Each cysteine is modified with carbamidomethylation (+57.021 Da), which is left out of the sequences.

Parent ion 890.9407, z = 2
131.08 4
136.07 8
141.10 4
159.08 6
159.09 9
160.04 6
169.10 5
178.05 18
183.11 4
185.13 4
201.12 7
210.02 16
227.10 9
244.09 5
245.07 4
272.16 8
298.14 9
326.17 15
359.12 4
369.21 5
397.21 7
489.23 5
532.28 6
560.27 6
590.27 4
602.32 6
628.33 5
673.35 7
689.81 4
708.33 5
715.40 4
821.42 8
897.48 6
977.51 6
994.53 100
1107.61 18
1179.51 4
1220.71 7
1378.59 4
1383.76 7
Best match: DENLHVLNEDQALSAL
Reliability: 70%
Other possibilities: none found
Labelled peaks:
131.08 4 ?
136.07 8 ?
141.10 4 ?
159.08 6 ?
159.09 9 ?
160.04 6 ?
169.10 5 ?
178.05 18 ?
183.11 4 ?
185.13 4 y2-18
201.12 7 ?
210.02 16 ?
227.10 9 ?
244.09 5 ?
245.07 4 b2
272.16 8 y3-18
298.14 9 ?
326.17 15 ?
359.12 4 b3
369.21 5 ?
397.21 7 ?
489.23 5 ?
532.28 6 ?
560.27 6 ?
590.27 4 b10^2
602.32 6 ?
628.33 5 ?
673.35 7 ?
689.81 4 b12^2
708.33 5 b6
715.40 4 ?
821.42 8 b7
897.48 6 ?
977.51 6 ?
994.53 100 ?
1107.61 18 ?
1179.51 4 b10
1220.71 7 ?
1378.59 4 b12
1383.76 7 ?

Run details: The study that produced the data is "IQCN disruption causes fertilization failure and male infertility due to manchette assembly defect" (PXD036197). The sample originates from Mus musculus. The study examines how loss of the IQ-motif protein IQCN causes sperm head defects and fertilization failure. Calmodulin was immunoprecipitated from testes of wild-type and Iqcn knockout mice (two per group) and co-precipitated proteins were quantified label-free by LC-MS to find calmodulin-binding proteins altered by IQCN loss. Testis lysates immunoprecipitated with calmodulin 1/2/3 antibody cross-linked to Protein A/G magnetic beads; eluents analysed by nanoLC-MS/MS on Q Exactive HF(-X), HCD; MaxQuant LFQ. Recorded for this sample: strain: C57BL/6J; material: testis; time: 8 weeks of age; extract: calmodulin immunoprecipitation eluate. Proteolysis: trypsin. Instrument for these spectra: Q Exactive HF. Where isotope peaks gave a fragment's charge, it was converted to its singly charged m/z.